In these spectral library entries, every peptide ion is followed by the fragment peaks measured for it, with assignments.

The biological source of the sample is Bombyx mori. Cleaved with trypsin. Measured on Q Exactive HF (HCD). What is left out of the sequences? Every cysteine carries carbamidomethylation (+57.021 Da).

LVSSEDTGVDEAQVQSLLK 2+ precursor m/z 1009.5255
120.081/18
126.055/45
129.103/44 y1-H2O
130.065/13
130.087/15 y1-NH3
136.076/52
138.055/46
141.103/21
144.066/31
147.113/30 y1
159.092/25
168.066/12
169.098/26
169.134/14
175.119/16
185.165/66 a2
186.077/39
197.129/13
204.087/46
213.161/40 b2
217.083/15 internal SE
226.119/12
260.198/19 y2
286.104/15
300.193/14 b3
326.172/13
351.204/13
419.142/17 internal SSED
460.314/30 y4
588.373/34 y5
631.297/12 b6
687.443/30 y6
732.343/14 b7
815.501/26 y7
866.514/15
886.539/33 y8
888.435/20 b9
903.445/28 y17++
956.224/17
956.474/23
957.463/33
959.526/14
987.638/27
987.837/60
988.038/40
988.235/20
988.429/12
1000.519/32 parent-H2O++
1015.583/27 y9
1100.621/19
1130.610/100 y10
1159.825/18
1180.664/20
1180.995/32
1181.330/23
1210.345/14
1210.594/20
1210.844/31
1229.680/27 y11
1286.700/70 y12
1298.730/16
1387.750/41 y13
1502.777/39 y14
1805.883/19 y17
Certainty: firm, 99%

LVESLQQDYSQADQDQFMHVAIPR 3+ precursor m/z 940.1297
120.081/19 F immonium
126.055/12
129.103/19
136.076/40 Y immonium
138.055/15
141.103/8
173.129/15 internal SL-CO
175.119/22 y1
185.165/100 a2
199.072/12 internal ES-H2O
200.140/10
201.124/11 internal SL
204.088/15
213.161/73 b2
214.155/10 internal LQ-CO
216.098/10 internal SQ
217.083/9 internal ES
229.119/10 internal VE
242.151/16 internal LQ
244.094/9 internal QD
257.126/8 internal QQ
272.173/94 y2
312.157/15
342.204/21 b3
355.126/11
385.257/20 y3
411.225/19 b4-H2O
429.236/19 b4
456.294/48 y4
514.325/10 a5
524.310/14 b5-H2O
542.321/12 b5
555.363/28 y5
670.380/14 b6
692.422/35 y6
728.856/12 y12++
764.375/19 y13++
819.893/9 y14-NH3++
823.463/24 y7
828.404/12 y14++
869.406/29 y22+++
871.920/31 y15++
913.196/19
913.447/48
913.695/38
934.120/14 parent-H2O+++
953.452/28 y16++
970.534/20 y8
1010.966/41 y17++
1065.993/10 y18-H2O++
1066.484/22 y18-NH3++
1074.996/51 y18++
1098.593/27 y9
1130.019/12 y19-H2O++
1130.515/34 y19-NH3++
1139.026/56 y19++
1195.567/16 y20++
1213.621/21 y10
1239.084/35 y21++
1303.605/38 y22++
1341.681/20 y11
1456.704/27 y12
1527.742/26 y13
1742.834/13 y15
Certainty: firm, 99%